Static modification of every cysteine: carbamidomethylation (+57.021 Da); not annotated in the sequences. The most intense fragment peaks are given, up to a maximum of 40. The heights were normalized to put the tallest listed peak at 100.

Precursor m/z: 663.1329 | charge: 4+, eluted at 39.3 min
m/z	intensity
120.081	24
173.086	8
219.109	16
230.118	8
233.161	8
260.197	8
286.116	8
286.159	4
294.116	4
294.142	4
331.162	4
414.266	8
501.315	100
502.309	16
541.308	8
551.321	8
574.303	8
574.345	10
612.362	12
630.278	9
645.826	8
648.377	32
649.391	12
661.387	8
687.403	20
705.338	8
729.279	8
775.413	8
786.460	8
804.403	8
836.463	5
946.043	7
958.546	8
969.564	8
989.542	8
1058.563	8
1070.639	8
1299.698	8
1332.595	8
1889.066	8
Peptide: AFELILSDKKVNGIFVNIFGGIVR - 60%
Fragment matches:
501.315 y5
648.377 y6
120.081 imm F
687.403 b6
219.109 b2
1889.066 b17
331.162 internal SDK

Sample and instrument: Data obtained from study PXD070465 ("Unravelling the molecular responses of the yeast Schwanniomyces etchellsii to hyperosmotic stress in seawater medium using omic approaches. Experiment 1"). Sample details: organism: Schwanniomyces etchellsii; strain: CECT 11406; material: yeast cells. The peptides result from digestion with trypsin. Tandem mass spectra were obtained on TripleTOF 6600+.